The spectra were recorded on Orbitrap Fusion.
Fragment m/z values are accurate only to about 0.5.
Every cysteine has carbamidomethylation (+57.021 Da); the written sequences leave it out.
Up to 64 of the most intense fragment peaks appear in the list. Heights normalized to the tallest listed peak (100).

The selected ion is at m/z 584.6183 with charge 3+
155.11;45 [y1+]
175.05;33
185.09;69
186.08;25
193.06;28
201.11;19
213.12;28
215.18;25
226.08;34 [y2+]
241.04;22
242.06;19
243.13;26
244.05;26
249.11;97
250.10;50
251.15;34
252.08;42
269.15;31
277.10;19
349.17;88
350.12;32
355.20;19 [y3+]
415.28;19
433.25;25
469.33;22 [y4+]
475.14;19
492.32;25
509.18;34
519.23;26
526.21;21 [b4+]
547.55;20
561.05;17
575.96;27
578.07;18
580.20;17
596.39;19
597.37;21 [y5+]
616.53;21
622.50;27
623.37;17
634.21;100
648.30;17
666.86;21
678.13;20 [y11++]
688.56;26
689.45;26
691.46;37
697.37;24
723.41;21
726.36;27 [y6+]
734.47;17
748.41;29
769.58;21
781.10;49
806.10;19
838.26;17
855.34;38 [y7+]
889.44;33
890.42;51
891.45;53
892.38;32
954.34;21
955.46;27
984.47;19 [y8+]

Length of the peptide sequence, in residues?
Residue count: 14.

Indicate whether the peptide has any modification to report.
Yes, the following: a heavy SILAC label on K1 and a heavy SILAC label on K14.

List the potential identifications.
K[+8.0142]NFQLEEEEQNEAK[+8.0142]
Conf.: 0.99